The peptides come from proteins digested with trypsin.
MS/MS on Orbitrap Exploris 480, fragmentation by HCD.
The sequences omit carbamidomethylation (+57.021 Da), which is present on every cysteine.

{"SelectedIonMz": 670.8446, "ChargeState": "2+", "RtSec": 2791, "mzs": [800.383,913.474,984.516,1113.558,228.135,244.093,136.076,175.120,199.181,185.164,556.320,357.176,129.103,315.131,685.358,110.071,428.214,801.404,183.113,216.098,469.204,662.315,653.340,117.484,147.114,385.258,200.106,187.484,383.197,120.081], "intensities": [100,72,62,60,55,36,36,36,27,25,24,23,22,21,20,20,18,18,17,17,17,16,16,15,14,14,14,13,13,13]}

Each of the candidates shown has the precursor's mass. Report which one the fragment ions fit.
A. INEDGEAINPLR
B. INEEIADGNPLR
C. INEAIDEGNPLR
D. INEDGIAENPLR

(C)
Matched b and y ions: 6 for A, 7 for B, 11 for C and 6 for D.

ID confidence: 99%
Peaks accounted for:
  175.120 y1
  216.098 int NE-CO
  228.135 b2
  244.093 int NE
  315.131 int NEA
  357.176 b3
  385.258 y3
  428.214 b4
  556.320 y5
  685.358 y6
  800.383 y7
  913.474 y8
  984.516 y9
  1113.558 y10